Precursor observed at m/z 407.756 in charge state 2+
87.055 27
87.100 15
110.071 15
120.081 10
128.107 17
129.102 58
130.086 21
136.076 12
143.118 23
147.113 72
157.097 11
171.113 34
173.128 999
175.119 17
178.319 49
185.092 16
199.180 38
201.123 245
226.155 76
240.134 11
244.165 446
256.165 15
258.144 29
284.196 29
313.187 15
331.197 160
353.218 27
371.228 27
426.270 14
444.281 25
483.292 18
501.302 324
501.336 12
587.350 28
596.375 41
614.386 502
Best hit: SLLGLSPK, probability 99%
Elemental formula: C37H67N9O11
Calculated mass: 813.4960 Da
Explained intensity: 93%
Backbone bonds with an ion: 6 of 7
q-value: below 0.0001
Explained peaks: 173.128 [a2]; 614.386 [y6]; 244.165 [y2]; 501.302 [y5]; 201.123 [b2]; 331.197 [y3]; 226.155 [y2-H2O]; 147.113 [y1]; 129.102 [y1-H2O]; 596.375 [y6-H2O]; 171.113 [internal LG]; 284.196 [internal LLG]; 258.144 [internal GLS]; 353.218 [b4-H2O]; 371.228 [b4]; 444.281 [y4]; 143.118 [internal LG-CO]; 130.086 [y1-NH3]; 483.292 [y5-H2O]; 185.092 [internal SP]; 313.187 [y3-H2O]; 426.270 [y4-H2O]; 157.097 [internal SP-CO]; 240.134 [internal GLS-H2O]

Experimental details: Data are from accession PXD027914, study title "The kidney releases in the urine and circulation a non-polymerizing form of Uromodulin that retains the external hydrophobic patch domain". Experimental condition: organism: Homo sapiens; method: Orbitrap Fusion Lumos, trypsin digest, EThcD. Cleavage enzyme: trypsin. Spectra were acquired by HCD fragmentation.